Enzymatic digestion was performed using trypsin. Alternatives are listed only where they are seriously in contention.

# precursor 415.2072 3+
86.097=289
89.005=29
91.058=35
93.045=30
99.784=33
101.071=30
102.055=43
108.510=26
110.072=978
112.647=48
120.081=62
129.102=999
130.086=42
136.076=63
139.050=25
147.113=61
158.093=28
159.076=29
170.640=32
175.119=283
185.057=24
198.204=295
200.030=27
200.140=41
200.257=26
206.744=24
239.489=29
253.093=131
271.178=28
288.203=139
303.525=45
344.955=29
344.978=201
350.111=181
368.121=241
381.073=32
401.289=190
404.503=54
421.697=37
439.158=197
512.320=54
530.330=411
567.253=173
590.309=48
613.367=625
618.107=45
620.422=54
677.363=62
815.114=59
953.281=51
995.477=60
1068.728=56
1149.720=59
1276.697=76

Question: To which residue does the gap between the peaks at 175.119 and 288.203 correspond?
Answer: That is a gap of 113.084, so it matches leucine or isoleucine (L/I) (residue mass 113.084).

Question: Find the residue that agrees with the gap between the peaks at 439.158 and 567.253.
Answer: Gap: 128.095 | Match: lysine (K) | Residue mass: 128.095

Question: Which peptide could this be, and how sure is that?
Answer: HDDAKM[+15.9949]EIIR
How sure: firm

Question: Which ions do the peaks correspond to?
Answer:
ion	m/z
imm(L/I)	86.097
imm(E)	102.055
imm(H)	110.072
y1-NH3	158.093
y1	175.119
int AK	200.140
b2	253.093
y2-NH3	271.178
y2	288.203
b3-H2O	350.111
b3	368.121
y3	401.289
b4	439.158
y4-H2O	512.320
y4	530.330
b5	567.253
y5-CH4SO	613.367
y5	677.363

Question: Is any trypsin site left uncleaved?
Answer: Yes, 1: after K5.